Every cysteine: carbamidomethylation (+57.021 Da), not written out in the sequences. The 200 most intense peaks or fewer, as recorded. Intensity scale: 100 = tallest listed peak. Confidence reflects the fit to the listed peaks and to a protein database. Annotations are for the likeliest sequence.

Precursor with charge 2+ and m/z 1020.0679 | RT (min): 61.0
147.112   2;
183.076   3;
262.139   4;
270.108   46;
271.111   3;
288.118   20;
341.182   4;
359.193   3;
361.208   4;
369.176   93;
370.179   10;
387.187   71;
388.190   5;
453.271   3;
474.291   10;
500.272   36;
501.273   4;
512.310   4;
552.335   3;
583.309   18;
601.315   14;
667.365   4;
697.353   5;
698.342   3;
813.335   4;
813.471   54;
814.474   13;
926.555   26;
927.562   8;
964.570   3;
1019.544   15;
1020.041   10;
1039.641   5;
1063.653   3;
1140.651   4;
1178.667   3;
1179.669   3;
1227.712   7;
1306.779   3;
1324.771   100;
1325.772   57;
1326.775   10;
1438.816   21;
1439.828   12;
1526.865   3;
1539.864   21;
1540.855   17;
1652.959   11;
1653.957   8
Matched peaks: 147.112 y1 +K; 262.139 y2 +D; 361.208 y3 +V; 474.291 y4 +L; 813.471 y7 +PLE; 926.555 y8 +L; 1039.641 y9 +I; 1227.712 y11 +ST; 1324.771 y12 +P; 1438.816 y13 +N; 1539.864 y14 +T; 1652.959 y15 +I; 288.118 b3 +[Acetyl]-SAS; 387.187 b4 +V; 500.272 b5 +I; 601.315 b6 +T; 183.076 b2-18; 270.108 b3-18; 369.176 b4-18; 583.309 b6-18; 697.353 b7-18; 698.342 b7-17; 359.193 a4; 453.271 LPLE internal; 512.310 PSTIL internal; 552.335 PLELV internal; 667.365 PLELVD internal; 271.111 b3-18 13C; 370.179 b4-18 13C; 388.190 b4 13C; 501.273 b5 13C; 814.474 y7 13C; 927.562 y8 13C; 1325.772 y12 13C; 1326.775 y12 13C2; 1439.828 y13 13C; 1540.855 y14 13C; 1653.957 y15 13C
Rank 1: [Acetyl]-SASVITNPSTILPLELVDK
Match confidence: 99%
Molecular formula: C91H155N21O31
Theoretical neutral mass: 2038.1198 Da
Bonds covered: 13 of 18
Taxon: Nezara viridula

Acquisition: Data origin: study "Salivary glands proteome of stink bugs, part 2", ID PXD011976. Species sampled: Nezara viridula. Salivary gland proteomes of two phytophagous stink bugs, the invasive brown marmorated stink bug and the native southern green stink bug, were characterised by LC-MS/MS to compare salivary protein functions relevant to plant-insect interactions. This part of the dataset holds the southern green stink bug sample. Sample conditions: material: salivary glands; sex and stage: mature female; extract: soluble protein extract, trypsin digest. The protease here was trypsin. Instrument for these spectra: Q Exactive Plus.